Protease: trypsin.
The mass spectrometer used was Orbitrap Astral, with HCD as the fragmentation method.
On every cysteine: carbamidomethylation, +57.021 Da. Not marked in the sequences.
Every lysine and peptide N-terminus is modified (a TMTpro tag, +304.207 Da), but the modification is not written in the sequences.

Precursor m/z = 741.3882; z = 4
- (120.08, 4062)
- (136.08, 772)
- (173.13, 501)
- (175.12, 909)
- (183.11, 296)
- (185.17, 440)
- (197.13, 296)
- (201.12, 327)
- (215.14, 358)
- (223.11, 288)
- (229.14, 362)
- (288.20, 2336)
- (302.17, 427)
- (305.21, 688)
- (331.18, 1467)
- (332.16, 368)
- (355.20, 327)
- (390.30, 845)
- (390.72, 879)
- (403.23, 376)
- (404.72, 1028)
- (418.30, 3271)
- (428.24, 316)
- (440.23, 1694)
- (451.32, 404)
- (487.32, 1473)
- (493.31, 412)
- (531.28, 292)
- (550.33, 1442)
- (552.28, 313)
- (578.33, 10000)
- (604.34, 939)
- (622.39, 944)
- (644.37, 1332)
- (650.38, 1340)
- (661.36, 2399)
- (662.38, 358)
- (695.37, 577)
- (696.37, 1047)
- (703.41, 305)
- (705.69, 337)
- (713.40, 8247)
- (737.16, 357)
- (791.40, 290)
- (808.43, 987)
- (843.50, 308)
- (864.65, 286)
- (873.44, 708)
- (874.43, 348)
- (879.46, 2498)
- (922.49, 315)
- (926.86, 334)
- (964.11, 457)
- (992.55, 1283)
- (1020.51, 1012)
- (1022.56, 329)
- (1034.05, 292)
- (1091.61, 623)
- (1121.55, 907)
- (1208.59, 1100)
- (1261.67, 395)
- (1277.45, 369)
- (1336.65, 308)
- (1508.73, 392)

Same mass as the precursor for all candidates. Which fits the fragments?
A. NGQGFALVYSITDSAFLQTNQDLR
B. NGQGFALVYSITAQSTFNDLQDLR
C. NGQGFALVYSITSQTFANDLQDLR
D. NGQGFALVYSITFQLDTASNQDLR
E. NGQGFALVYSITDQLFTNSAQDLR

The answer is NGQGFALVYSITAQSTFNDLQDLR, option B. Ion types: b and y; matched: 12 for A, 17 for B, 13 for C, 11 for D and 11 for E.

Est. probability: 0.99
Ions assigned: immonium F (120.08), immonium Y (136.08), y1 (175.12), y2 (288.20), int. SIT (302.17), tag ion (305.21), y3 (403.23), y4 (531.28), y9-18(2+) (552.28), b3 (604.34), y5 (644.37), b4 (661.36), b5-17 (791.40), b5 (808.43), y7 (873.44), b6 (879.46), b7 (992.55), y8 (1020.51), b8 (1091.61), y9 (1121.55), y10 (1208.59), y11 (1336.65), y13 (1508.73)